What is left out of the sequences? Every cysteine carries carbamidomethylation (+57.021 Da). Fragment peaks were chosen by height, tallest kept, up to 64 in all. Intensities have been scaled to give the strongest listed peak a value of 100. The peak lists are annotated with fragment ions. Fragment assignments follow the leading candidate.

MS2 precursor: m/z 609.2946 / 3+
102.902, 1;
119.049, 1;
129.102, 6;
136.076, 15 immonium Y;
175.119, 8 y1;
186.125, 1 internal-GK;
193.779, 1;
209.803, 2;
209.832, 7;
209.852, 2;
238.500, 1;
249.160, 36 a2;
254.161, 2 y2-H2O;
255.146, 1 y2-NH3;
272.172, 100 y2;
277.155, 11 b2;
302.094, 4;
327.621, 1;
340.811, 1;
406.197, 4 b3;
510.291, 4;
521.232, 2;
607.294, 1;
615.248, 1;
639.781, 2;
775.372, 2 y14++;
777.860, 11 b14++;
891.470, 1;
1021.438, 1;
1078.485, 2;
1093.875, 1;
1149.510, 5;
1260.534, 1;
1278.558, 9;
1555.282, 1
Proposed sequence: YIEAGKDEQGKGYDPR
Match confidence: high, 90%
Elemental formula: C79H120N22O28
Mass error: -1.2 ppm
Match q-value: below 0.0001
Taxon: Liquorilactobacillus hordei
Measured neutral mass: 1824.862 Da
Order not fixed by the main ion series: Y1-I2, A4-D14

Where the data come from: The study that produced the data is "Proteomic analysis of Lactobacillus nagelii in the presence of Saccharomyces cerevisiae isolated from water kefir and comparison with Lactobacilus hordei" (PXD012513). Label-free proteomics of water kefir lactic acid bacteria (Lactobacillus nagelii and Lactobacillus hordei) grown alone or in co-culture with Saccharomyces cerevisiae, to predict metabolic exchange between bacteria and yeast. Cultures were grown in water kefir medium for 10 h in triplicate; this dataset holds a single-culture L. hordei run. Sample details: organism: Liquorilactobacillus hordei; strain: TMW 1.1822; material: whole culture cells; treatment: none (single culture); time: 10 hour; medium: water kefir medium. Protease: trypsin. MS/MS on Q Exactive HF, fragmentation by HCD.